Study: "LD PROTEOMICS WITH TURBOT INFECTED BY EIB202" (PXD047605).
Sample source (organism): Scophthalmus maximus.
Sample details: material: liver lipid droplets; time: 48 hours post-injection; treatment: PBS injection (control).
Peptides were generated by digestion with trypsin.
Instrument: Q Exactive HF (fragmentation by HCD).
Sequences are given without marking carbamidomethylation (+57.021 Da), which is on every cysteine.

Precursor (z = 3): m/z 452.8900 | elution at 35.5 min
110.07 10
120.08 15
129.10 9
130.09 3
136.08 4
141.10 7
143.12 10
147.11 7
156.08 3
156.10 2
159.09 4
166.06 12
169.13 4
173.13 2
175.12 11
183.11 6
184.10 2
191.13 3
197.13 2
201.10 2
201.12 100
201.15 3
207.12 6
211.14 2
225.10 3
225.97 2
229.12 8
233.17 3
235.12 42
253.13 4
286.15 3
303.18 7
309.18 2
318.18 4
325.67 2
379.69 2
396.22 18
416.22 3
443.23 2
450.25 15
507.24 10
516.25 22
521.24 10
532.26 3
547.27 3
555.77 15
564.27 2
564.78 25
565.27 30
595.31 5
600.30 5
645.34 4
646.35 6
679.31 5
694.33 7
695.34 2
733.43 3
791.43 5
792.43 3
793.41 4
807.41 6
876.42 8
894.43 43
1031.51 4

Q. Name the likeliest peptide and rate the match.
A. {"DLPHSLEDFQR": "99%"}

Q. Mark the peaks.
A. 110.07 -> imm H, 120.08 -> imm F, 175.12 -> y1, 201.12 -> a2, 207.12 -> int PH-CO, 211.14 -> int LP, 225.10 -> int HS, 229.12 -> b2, 235.12 -> int PH, 286.15 -> y2-NH3, 303.18 -> y2, 450.25 -> y3, 507.24 -> y8-H2O^2, 516.25 -> y8^2, 532.26 -> b5-H2O, 547.27 -> y4-H2O, 555.77 -> y9-H2O^2, 564.78 -> y9^2, 565.27 -> y4, 645.34 -> b6-H2O, 679.31 -> int PHSLED, 694.33 -> y5, 807.41 -> y6, 876.42 -> y7-H2O, 894.43 -> y7, 1031.51 -> y8